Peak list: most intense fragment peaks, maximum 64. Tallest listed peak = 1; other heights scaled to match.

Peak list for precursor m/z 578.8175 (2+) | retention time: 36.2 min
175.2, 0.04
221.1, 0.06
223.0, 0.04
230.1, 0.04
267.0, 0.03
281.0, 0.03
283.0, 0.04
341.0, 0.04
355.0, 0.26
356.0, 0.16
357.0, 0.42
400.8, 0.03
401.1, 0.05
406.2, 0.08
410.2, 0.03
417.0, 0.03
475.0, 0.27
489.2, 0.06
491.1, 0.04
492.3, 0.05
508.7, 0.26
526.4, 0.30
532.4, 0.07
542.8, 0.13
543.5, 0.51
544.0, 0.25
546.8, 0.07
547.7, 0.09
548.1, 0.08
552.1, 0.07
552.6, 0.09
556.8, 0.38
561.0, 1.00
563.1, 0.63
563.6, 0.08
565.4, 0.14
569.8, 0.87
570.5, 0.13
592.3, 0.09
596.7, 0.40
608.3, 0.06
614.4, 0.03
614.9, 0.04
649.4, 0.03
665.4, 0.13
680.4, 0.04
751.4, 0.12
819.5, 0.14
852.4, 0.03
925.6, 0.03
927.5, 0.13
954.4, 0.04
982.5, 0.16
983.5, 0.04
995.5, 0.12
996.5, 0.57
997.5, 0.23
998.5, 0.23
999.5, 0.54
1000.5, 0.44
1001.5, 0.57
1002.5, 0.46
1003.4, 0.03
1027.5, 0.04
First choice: (tmtpro)-TTTGPGYR [0.90]
Elemental formula: C44[13C]7H82N12[15N]2O16; Monoisotopic mass: 1155.6209 Da; Cleavages seen: 5 of 7; Order taken from the database: P5-G6
Fragment matches:
y1	175.2
b1	406.2
b2-H2O	489.2
y4	492.3
y5-NH3	532.4
prec-H2O 2+	569.8
b3	608.3
b4	665.4
y7	751.4
b6	819.5
b7	982.5
b7 iso1	983.5

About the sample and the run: In terms of species, the sample is from Streptomyces formicae. Proteolytic enzyme: trypsin. Run on Orbitrap Eclipse, fragmented with CID. Expect fragment mass errors of up to 0.5 m/z.